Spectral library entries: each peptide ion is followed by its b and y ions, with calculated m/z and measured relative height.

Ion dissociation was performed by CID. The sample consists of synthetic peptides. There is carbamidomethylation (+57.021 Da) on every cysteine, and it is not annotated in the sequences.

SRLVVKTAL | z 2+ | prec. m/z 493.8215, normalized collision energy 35
1) mass:203.14 height:0.070 id:y2
2) mass:244.14 height:0.030 id:b2
3) mass:304.19 height:0.060 id:y3
4) mass:342.23 height:0.060 id:b6++
5) mass:357.22 height:0.050 id:b3
6) mass:392.76 height:0.400 id:b7++
7) mass:428.27 height:0.550 id:b8++
8) mass:432.28 height:0.110 id:y4
9) mass:456.29 height:0.270 id:b4
10) mass:531.35 height:0.060 id:y5
11) mass:555.36 height:0.560 id:b5
12) mass:630.42 height:0.010 id:y6
13) mass:683.46 height:1.000 id:b6
14) mass:743.50 height:0.050 id:y7
15) mass:784.50 height:0.090 id:b7
16) mass:855.54 height:0.040 id:b8

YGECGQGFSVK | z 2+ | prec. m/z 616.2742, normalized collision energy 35
1) mass:221.09 height:0.170 id:b2
2) mass:246.18 height:0.100 id:y2
3) mass:333.21 height:0.410 id:y3
4) mass:350.13 height:0.220 id:b3
5) mass:441.71 height:0.140 id:y8++
6) mass:480.28 height:0.280 id:y4
7) mass:506.23 height:0.180 id:y9++
8) mass:510.17 height:0.240 id:b4
9) mass:534.74 height:0.160 id:y10++
10) mass:537.30 height:0.710 id:y5
11) mass:567.19 height:0.050 id:b5
12) mass:665.36 height:0.230 id:y6
13) mass:695.25 height:0.180 id:b6
14) mass:722.38 height:0.900 id:y7
15) mass:752.27 height:0.030 id:b7
16) mass:882.41 height:1.000 id:y8
17) mass:899.34 height:0.160 id:b8
18) mass:986.37 height:0.040 id:b9
19) mass:1011.46 height:0.160 id:y9
20) mass:1068.48 height:0.280 id:y10
21) mass:1085.44 height:0.150 id:b10

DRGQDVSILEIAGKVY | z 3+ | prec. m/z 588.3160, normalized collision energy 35
1) mass:182.08 height:0.080 id:y1
2) mass:281.15 height:0.060 id:y2
3) mass:409.24 height:0.010 id:y3
4) mass:457.22 height:0.010 id:b4
5) mass:466.27 height:0.130 id:y4
6) mass:492.76 height:0.020 id:b9++
7) mass:537.30 height:0.040 id:y5
8) mass:557.28 height:0.060 id:b10++
9) mass:572.24 height:0.010 id:b5
10) mass:613.82 height:0.060 id:b11++
11) mass:649.34 height:0.100 id:b12++
12) mass:650.39 height:0.140 id:y6
13) mass:671.31 height:0.010 id:b6
14) mass:677.85 height:0.020 id:b13++
15) mass:741.90 height:0.320 id:b14++
16) mass:779.43 height:0.020 id:y7
17) mass:791.43 height:1.000 id:b15++

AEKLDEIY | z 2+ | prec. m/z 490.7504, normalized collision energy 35
1) mass:182.08 height:0.460 id:y1
2) mass:201.09 height:0.040 id:b2
3) mass:295.17 height:0.080 id:y2
4) mass:329.18 height:0.060 id:b3
5) mass:390.71 height:0.100 id:y6++
6) mass:400.21 height:0.080 id:b7++
7) mass:424.21 height:0.040 id:y3
8) mass:442.27 height:0.060 id:b4
9) mass:557.29 height:0.060 id:b5
10) mass:652.32 height:0.040 id:y5
11) mass:686.34 height:0.140 id:b6
12) mass:780.41 height:0.100 id:y6
13) mass:799.42 height:1.000 id:b7

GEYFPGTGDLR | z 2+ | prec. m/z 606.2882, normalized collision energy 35
1) mass:187.07 height:0.010 id:b2
2) mass:288.20 height:0.050 id:y2
3) mass:350.13 height:0.240 id:b3
4) mass:358.19 height:0.070 id:y7++
5) mass:431.72 height:0.080 id:y8++
6) mass:460.25 height:0.040 id:y4
7) mass:497.20 height:0.320 id:b4
8) mass:513.26 height:0.130 id:y9++
9) mass:561.30 height:0.010 id:y5
10) mass:594.26 height:0.030 id:b5
11) mass:618.32 height:0.050 id:y6
12) mass:715.37 height:1.000 id:y7
13) mass:752.33 height:0.020 id:b7
14) mass:862.44 height:0.130 id:y8
15) mass:924.37 height:0.020 id:b9
16) mass:1025.51 height:0.040 id:y9

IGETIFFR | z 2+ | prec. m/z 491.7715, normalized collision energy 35
1) mass:171.11 height:0.150 id:b2
2) mass:175.12 height:0.070 id:y1
3) mass:300.16 height:0.150 id:b3
4) mass:322.19 height:0.230 id:y2
5) mass:401.20 height:0.210 id:b4
6) mass:406.72 height:0.040 id:y6++
7) mass:469.26 height:1.000 id:y3
8) mass:514.29 height:0.270 id:b5
9) mass:582.34 height:0.320 id:y4
10) mass:661.36 height:0.070 id:b6
11) mass:683.39 height:0.450 id:y5
12) mass:808.42 height:0.030 id:b7
13) mass:812.43 height:0.310 id:y6
14) mass:869.45 height:0.350 id:y7

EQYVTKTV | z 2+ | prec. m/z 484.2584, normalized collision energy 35
1) mass:219.13 height:0.140 id:y2
2) mass:258.11 height:0.070 id:b2
3) mass:347.23 height:0.620 id:y3
4) mass:355.71 height:0.080 id:y6++
5) mass:375.20 height:0.070 id:b6++
6) mass:419.74 height:0.010 id:y7++
7) mass:421.17 height:0.030 id:b3
8) mass:425.72 height:0.100 id:b7++
9) mass:448.28 height:1.000 id:y4
10) mass:520.24 height:0.030 id:b4
11) mass:547.34 height:0.200 id:y5
12) mass:621.29 height:0.020 id:b5
13) mass:710.41 height:0.250 id:y6
14) mass:749.38 height:0.050 id:b6
15) mass:850.43 height:0.020 id:b7

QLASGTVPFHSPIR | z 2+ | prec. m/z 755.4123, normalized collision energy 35
1) mass:242.15 height:0.020 id:b2
2) mass:313.19 height:0.030 id:b3
3) mass:385.26 height:0.050 id:y3
4) mass:400.22 height:0.020 id:b4
5) mass:427.24 height:0.030 id:y7++
6) mass:457.24 height:0.010 id:b5
7) mass:472.29 height:0.170 id:y4
8) mass:476.77 height:0.020 id:y8++
9) mass:555.81 height:0.030 id:y10++
10) mass:558.29 height:0.020 id:b6
11) mass:599.32 height:0.060 id:y11++
12) mass:609.35 height:0.220 id:y5
13) mass:611.81 height:0.020 id:b12++
14) mass:634.84 height:0.160 id:y12++
15) mass:657.36 height:0.090 id:b7
16) mass:668.36 height:0.010 id:b13++
17) mass:691.38 height:0.060 id:y13++
18) mass:853.47 height:1.000 id:y7
19) mass:952.54 height:0.110 id:y8
20) mass:1038.54 height:0.070 id:b10
21) mass:1053.58 height:0.060 id:y9
22) mass:1110.61 height:0.170 id:y10
23) mass:1125.57 height:0.050 id:b11
24) mass:1197.64 height:0.140 id:y11
25) mass:1268.67 height:0.100 id:y12
26) mass:1335.71 height:0.020 id:b13

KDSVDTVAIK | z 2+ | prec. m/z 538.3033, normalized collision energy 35
1) mass:244.13 height:0.107 id:b2
2) mass:260.20 height:0.107 id:y2
3) mass:331.16 height:0.143 id:b3
4) mass:408.71 height:0.071 id:b8++
5) mass:416.74 height:0.071 id:y8++
6) mass:430.23 height:0.107 id:b4
7) mass:465.25 height:0.107 id:b9++
8) mass:474.26 height:0.214 id:y9++
9) mass:531.35 height:0.428 id:y5
10) mass:545.26 height:0.107 id:b5
11) mass:646.38 height:0.214 id:y6
12) mass:745.45 height:0.179 id:y7
13) mass:816.41 height:0.357 id:b8
14) mass:832.48 height:0.500 id:y8
15) mass:929.49 height:0.464 id:b9
16) mass:947.50 height:1.000 id:y9

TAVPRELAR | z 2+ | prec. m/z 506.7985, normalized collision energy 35
1) mass:173.09 height:0.500 id:b2
2) mass:175.12 height:0.545 id:y1
3) mass:246.16 height:0.068 id:y2
4) mass:272.16 height:0.136 id:b3
5) mass:327.68 height:0.045 id:b6++
6) mass:359.24 height:0.591 id:y3
7) mass:371.22 height:0.636 id:y6++
8) mass:420.76 height:0.250 id:y7++
9) mass:456.27 height:0.205 id:y8++
10) mass:488.28 height:0.364 id:y4
11) mass:525.31 height:0.091 id:b5
12) mass:654.36 height:0.477 id:b6
13) mass:741.44 height:0.295 id:y6
14) mass:767.44 height:0.136 id:b7
15) mass:838.48 height:1.000 id:b8
16) mass:840.51 height:0.045 id:y7